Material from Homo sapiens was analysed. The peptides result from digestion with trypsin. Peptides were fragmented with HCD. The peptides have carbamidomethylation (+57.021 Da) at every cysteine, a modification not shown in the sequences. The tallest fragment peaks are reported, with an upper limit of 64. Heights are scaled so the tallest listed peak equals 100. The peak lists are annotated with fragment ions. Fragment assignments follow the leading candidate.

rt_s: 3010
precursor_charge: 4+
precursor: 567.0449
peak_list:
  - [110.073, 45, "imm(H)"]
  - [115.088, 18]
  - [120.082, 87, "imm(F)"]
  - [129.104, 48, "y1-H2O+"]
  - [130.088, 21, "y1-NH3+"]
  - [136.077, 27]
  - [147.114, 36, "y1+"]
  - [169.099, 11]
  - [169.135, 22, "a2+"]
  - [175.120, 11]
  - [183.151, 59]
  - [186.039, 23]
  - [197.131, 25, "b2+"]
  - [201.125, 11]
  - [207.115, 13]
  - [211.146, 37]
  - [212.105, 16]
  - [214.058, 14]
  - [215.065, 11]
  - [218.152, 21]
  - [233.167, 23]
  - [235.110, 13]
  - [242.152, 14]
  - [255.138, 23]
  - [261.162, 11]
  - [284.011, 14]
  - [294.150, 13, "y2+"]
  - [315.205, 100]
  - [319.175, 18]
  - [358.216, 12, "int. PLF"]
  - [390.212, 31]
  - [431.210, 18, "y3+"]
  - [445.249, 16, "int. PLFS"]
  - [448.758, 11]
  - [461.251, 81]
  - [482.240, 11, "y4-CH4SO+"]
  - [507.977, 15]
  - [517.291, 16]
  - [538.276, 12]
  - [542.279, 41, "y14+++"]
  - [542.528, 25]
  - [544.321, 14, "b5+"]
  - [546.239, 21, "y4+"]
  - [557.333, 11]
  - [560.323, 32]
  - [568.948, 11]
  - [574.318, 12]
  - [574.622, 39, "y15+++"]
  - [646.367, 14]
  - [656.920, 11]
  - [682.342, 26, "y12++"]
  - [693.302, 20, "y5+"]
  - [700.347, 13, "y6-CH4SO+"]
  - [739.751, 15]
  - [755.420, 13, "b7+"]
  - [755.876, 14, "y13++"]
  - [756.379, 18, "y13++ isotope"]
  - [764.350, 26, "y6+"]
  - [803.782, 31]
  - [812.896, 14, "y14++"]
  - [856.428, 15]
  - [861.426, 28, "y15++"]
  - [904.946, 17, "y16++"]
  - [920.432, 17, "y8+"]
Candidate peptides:
  VPLFSPNFSEKVGVAFDHM[Oxidation]K (99%)
Mods: oxidation on M19; Formula: C105H157N25O29S; Calculated monoisotopic mass: 2264.1300 Da; Error: +9.0 ppm; Share of listed intensity explained: 45%; Species: Homo sapiens; Stretches of unproven order: V1-P2, L3-F4, S9-V12, G13-V14